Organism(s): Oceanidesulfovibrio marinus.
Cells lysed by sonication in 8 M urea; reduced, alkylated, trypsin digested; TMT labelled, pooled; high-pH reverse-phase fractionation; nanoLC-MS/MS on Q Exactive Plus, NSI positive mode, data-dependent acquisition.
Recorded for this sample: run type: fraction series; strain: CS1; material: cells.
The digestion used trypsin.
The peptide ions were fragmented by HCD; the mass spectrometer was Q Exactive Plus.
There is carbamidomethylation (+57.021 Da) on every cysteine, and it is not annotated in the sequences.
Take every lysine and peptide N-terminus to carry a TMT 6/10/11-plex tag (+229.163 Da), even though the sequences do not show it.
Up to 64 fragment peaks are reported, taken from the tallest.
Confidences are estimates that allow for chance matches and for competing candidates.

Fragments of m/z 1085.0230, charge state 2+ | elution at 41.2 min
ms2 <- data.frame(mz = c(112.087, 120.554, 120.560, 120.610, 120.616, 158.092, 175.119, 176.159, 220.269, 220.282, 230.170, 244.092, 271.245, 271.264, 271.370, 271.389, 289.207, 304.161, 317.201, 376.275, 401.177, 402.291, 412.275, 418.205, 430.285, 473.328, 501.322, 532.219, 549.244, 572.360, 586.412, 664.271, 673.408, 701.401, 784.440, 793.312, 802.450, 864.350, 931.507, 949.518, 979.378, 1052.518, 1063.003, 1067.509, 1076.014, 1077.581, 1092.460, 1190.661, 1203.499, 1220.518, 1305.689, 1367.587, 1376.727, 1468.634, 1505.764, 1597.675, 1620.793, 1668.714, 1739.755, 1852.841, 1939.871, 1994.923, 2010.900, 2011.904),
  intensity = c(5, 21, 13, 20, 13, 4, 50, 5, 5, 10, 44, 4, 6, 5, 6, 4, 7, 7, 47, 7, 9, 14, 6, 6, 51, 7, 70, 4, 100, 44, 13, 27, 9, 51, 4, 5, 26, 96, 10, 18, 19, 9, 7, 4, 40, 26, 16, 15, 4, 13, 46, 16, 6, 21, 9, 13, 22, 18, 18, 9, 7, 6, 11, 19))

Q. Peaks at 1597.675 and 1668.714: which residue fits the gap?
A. Subtraction gives 71.039, which matches the residue mass of alanine (A) (71.037).

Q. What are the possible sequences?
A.
* SLAAETFQLDAEDMNER (very high)

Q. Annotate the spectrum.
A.
549.244  y4
864.350  y7
501.322  b3
430.285  b2
701.401  b5
175.119  y1
317.201  b1
1305.689  b10
230.170  whole tag
572.360  b4
1076.014  p-H2O²⁺
664.271  y5
802.450  b6
1077.581  b8
1620.793  b13
1468.634  y12
979.378  y8
1668.714  y14
949.518  b7
1739.755  y15
1367.587  y11
1092.460  y9
1190.661  b9
402.291  a2
1220.518  y10
1597.675  y13
931.507  b7-H2O
1505.764  b12
401.177  y3-NH3
1852.841  y16
673.408  a5
289.207  a1
473.328  a3
304.161  y2
418.205  y3
1376.727  b11
1994.923  b16
412.275  b2-H2O
112.087  imm R-NH3
793.312  y6
244.092  internal NE
1203.499  y10-NH3
784.440  b6-H2O
158.092  y1-NH3
532.219  y4-NH3

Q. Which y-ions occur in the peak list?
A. y1, y2, y3, y4, y5, y6, y7, y8, y9, y10, y11, y12, y13, y14, y15 and y16.

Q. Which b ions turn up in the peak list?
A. b1, b2, b3, b4, b5, b6, b7, b8, b9, b10, b11, b12, b13 and b16.